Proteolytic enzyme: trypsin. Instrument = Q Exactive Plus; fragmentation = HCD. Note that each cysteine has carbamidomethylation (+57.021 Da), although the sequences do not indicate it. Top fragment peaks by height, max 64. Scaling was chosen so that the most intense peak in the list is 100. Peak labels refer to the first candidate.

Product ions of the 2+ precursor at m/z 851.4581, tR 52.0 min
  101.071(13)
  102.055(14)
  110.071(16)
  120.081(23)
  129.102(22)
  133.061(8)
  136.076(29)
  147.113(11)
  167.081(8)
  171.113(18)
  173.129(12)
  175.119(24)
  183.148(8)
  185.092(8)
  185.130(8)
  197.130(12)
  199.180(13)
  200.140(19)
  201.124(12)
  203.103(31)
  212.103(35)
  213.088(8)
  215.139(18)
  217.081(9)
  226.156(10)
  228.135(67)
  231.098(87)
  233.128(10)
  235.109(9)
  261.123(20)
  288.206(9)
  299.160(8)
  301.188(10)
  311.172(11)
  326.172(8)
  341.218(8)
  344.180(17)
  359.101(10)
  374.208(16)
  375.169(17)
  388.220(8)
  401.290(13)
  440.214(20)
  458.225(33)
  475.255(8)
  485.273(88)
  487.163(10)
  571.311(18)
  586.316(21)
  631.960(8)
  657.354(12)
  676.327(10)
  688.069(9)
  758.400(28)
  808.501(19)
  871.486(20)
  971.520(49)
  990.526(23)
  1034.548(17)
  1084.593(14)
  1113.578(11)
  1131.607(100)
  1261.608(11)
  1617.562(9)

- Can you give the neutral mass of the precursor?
  1700.902 Da, calculated as (m/z − 1.00728) × 2.

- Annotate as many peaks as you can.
  102.055 is imm E, 129.102 is y1-H2O, 136.076 is imm Y, 147.113 is y1, 167.081 is internal PS-H2O, 185.092 is internal PS, 197.130 is internal IT-H2O, 200.140 is internal IN-CO, 203.103 is a2, 213.088 is b2-H2O, 215.139 is internal IT, 226.156 is y2-H2O, 228.135 is internal IN, 231.098 is b2, 233.128 is internal PY-CO, 261.123 is internal PY, 301.188 is y3, 326.172 is b3-H2O, 341.218 is internal INL, 344.180 is b3, 374.208 is internal LPY, 388.220 is y4, 440.214 is b4-H2O, 458.225 is b4, 475.255 is internal PYIT, 485.273 is y5, 571.311 is b5, 586.316 is y6, 657.354 is y7, 758.400 is y8, 871.486 is y9, 1034.548 is y10, 1113.578 is y11-H2O, 1131.607 is y11

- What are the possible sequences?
  * TEINLPYITATPSGPK: 99%

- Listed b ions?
  b2, b3, b4 and b5.

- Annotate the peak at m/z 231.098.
  m/z 231.098 is b2: the first 2 residues (TE), charge 1+.

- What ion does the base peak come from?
  The identity of the m/z 1131.607 peak is y11: the last 11 residues (PYITATPSGPK), charge 1+.

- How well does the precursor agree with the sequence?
  Calculated m/z: 851.4565; error: +1.8 ppm.